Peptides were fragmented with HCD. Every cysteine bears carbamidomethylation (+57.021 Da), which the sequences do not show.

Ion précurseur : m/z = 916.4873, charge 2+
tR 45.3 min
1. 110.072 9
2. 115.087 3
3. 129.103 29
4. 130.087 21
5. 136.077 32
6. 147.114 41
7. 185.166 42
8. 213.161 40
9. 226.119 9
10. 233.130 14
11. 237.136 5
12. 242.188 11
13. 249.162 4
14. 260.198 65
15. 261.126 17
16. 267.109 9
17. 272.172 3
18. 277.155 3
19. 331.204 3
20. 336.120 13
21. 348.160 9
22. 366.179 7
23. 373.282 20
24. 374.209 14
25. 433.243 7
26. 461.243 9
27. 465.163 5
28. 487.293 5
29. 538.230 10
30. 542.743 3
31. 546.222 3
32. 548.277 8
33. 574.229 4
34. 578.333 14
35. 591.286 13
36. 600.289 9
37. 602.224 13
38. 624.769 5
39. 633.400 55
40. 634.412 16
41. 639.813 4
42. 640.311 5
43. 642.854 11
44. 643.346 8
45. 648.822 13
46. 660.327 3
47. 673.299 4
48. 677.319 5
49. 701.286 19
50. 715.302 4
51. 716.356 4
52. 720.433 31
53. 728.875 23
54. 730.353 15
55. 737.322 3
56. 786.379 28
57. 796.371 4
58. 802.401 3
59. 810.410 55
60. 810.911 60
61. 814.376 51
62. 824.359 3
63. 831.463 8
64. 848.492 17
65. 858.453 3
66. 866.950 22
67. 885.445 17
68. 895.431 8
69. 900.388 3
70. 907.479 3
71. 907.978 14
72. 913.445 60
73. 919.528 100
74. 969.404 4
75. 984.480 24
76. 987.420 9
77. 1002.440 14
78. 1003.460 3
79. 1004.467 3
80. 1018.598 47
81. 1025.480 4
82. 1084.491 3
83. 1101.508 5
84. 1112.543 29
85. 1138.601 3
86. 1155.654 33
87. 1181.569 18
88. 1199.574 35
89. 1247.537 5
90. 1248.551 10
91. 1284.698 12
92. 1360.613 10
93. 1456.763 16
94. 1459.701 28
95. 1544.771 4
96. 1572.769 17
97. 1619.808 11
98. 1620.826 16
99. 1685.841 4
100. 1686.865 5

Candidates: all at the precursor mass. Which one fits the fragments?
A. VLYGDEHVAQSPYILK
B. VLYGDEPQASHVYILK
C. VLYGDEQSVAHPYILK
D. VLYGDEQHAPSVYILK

Result: A, VLYGDEHVAQSPYILK.

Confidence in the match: confident, 99%
Fragment matches: 147.11 = y1 | 260.20 = y2 | 373.28 = y3 | 633.40 = y5 | 720.43 = y6 | 848.49 = y7 | 919.53 = y8 | 1018.60 = y9 | 1155.65 = y10 | 578.33 = y10^2 | 1284.70 = y11 | 642.85 = y11^2 | 1456.76 = y13 | 728.88 = y13^2 | 1619.81 = y14 | 810.41 = y14^2 | 866.95 = y15^2 | 213.16 = b2 | 433.24 = b4 | 548.28 = b5 | 677.32 = b6 | 814.38 = b7 | 913.45 = b8 | 984.48 = b9 | 1112.54 = b10 | 1199.57 = b11 | 600.29 = b11^2 | 648.82 = b12^2 | 1459.70 = b13 | 730.35 = b13^2 | 1572.77 = b14 | 1685.84 = b15 | 129.10 = y1-H2O | 130.09 = y1-NH3 | 242.19 = y2-H2O | 831.46 = y7-NH3 | 796.37 = b7-H2O | 895.43 = b8-H2O | 1181.57 = b11-H2O | 591.29 = b11-H2O^2 | 639.81 = b12-H2O^2 | 640.31 = b12-NH3^2 | 185.17 = a2 | 786.38 = a7 | 885.45 = a8 | 907.48 = parent-H2O^2 | 907.98 = parent-NH3^2 | 233.13 = internal-PY-CO | 237.14 = internal-HV | 249.16 = internal-LY-CO | 261.13 = internal-PY | 267.11 = internal-EH | 277.16 = internal-LY | 336.12 = internal-YGD | 348.16 = internal-SPY | 366.18 = internal-EHV | 374.21 = internal-PYI | 461.24 = internal-SPYI | 465.16 = internal-YGDE | 487.29 = internal-PYIL | 110.07 = H immonium | 136.08 = Y immonium | 810.91 = y14^2 13C